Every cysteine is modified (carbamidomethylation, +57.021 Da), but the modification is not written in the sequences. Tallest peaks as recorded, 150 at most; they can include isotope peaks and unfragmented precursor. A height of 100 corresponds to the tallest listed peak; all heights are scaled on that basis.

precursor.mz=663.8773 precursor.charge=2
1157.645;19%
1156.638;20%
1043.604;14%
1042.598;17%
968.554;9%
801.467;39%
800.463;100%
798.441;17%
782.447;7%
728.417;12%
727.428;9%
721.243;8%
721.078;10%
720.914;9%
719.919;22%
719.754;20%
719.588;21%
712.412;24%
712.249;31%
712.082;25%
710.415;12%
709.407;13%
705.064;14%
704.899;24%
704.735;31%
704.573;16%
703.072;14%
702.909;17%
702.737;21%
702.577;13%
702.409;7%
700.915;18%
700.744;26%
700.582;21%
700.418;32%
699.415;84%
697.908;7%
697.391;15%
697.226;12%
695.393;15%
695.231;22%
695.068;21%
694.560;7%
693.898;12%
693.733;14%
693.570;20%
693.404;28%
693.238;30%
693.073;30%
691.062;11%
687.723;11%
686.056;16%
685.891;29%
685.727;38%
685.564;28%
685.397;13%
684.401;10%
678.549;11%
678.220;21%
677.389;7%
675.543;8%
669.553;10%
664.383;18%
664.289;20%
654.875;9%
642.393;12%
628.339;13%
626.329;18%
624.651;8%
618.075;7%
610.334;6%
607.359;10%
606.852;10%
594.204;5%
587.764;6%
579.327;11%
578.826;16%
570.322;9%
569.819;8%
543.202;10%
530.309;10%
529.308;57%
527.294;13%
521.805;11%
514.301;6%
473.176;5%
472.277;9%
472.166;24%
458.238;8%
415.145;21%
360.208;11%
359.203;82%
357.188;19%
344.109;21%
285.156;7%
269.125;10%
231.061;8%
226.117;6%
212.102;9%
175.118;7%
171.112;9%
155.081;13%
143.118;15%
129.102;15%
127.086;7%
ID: AVNK[GG]TGIGLPSR (99%)
PTMs: a diglycine remnant of ubiquitin on K4 | Chemical formula: C56H99N19O18 | Error: -1.1 ppm | Intensity explained: 37% | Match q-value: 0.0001 | Source protein: Myomesin-1 (Myom1, Q62234) | Order not shown by the fragments: A1-V2, G8-L9, P10-S11
Ions assigned: y1 +R = 175.118, y3 +PS = 359.203, y5 +GL = 529.308, y6 +I = 642.393, y7 +G = 699.415, y8 +T = 800.463, y9 +K[GG] = 1042.598, y9 2+ = 521.805, y10 +N = 1156.638, y10 2+ = 578.826, b2 +AV = 171.112, b3 +N = 285.156, b4 +K[GG] = 527.294, b5 +T = 628.339, b7 +GI = 798.441, b9 +GL = 968.554, y8-H2O = 782.447, y10-H2O 2+ = 569.819, b5-H2O = 610.334, a2 = 143.118, precursor-H2O 2+ = 654.875, int NK[GG]T = 458.238, int K[GG]TGI = 514.301, y3 isotope = 360.208, y5 isotope = 530.309, y10-H2O 2+ isotope = 570.322, y10 2+ isotope = 579.327, y7 isotope = 700.418, y8 isotope = 801.467, y9 isotope = 1043.604, y10 isotope = 1157.645

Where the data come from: Sample from Mus musculus. Recorded for this sample: material: tibialis anterior muscle (pooled); extract: diGly (K-ε-GG) ubiquitin remnant peptide enrichment. Protein digestion was performed with trypsin. Which instrument and fragmentation? Orbitrap Fusion Lumos and HCD.